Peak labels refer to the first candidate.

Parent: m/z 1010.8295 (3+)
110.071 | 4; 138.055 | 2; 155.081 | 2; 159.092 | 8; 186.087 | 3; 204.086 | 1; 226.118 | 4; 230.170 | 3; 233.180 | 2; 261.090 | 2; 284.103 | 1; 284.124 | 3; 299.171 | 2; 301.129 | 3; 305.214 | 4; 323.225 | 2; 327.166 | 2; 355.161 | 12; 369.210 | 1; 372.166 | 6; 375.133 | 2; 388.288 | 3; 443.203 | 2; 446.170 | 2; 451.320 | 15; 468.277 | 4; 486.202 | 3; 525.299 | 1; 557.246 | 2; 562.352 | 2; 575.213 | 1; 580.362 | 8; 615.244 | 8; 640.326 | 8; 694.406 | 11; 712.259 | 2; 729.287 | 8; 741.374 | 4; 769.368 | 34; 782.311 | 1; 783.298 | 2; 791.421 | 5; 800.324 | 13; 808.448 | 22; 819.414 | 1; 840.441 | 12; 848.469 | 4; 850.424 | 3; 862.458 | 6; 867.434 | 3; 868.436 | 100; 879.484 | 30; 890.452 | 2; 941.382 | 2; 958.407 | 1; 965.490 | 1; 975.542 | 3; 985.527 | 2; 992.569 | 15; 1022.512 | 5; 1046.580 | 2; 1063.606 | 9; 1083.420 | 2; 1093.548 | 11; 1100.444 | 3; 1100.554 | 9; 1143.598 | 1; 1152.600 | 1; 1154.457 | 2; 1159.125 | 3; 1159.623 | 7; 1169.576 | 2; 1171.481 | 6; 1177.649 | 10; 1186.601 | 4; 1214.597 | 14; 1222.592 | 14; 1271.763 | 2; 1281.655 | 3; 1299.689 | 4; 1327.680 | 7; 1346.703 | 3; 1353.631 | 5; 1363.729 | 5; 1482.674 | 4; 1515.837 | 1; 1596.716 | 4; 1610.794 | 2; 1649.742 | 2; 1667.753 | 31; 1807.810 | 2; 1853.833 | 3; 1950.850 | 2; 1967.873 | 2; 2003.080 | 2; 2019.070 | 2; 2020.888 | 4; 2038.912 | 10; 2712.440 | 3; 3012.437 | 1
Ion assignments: y1 (451.32), y2 (580.36), y3 (694.41), y4 (808.45), y5 (879.48), y6 (992.57), y7 (1063.61), y8 (1177.65), y9 (1363.73), b1 (468.28), b2 (525.30), b3 (640.33), b4 (769.37), b5 (868.44), b6 (965.49), b7 (1022.51), b8 (1093.55), b9 (1222.59), b10 (1353.63), b11 (1482.67), b12 (1596.72), b13 (1667.75), b14 (1853.83), b15 (1967.87), b16 (2038.91), y2-H2O (562.35), y4-NH3 (791.42), y5-NH3 (862.46), y6-NH3 (975.54), y7-NH3 (1046.58), y9-NH3 (1346.70), b5-H2O (850.42), b13-H2O (1649.74), b15-NH3 (1950.85), b16-H2O (2020.89), a4 (741.37), a5 (840.44), int. PG (155.08), int. NA (186.09), int. PGA (226.12), int. EM (261.09), int. NAL (299.17), int. WN (301.13), int. PGAE (355.16), int. NAW (372.17), int. MEN (375.13), int. AWNA (443.20), int. MENA (446.17), int. PGAEM (486.20), int. PGAEME (615.24), immonium W (159.09), tag ion (305.21)
Match: (+304.21)-YGDEVPGAEMENAWNALANNEK(+304.21) (confident, 99%)
Calculated mass: 3029.4686 Da
Error: -0.6 ppm
Intensity explained: 76%
Backbone bonds with an ion: 21 of 21
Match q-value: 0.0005

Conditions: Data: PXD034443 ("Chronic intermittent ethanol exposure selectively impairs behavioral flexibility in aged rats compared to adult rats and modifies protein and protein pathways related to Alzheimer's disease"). Source species: Rattus norvegicus. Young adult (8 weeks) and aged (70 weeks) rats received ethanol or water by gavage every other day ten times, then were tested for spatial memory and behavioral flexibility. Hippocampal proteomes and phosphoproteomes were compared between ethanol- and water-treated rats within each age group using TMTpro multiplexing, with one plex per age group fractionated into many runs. Recorded for this sample: material: hippocampus; time: aged (70 weeks old at start); tmt mix: ethanol gavage and water gavage rats; fraction: 19. Protease used: trypsin. The mass spectrometer was Q Exactive HF.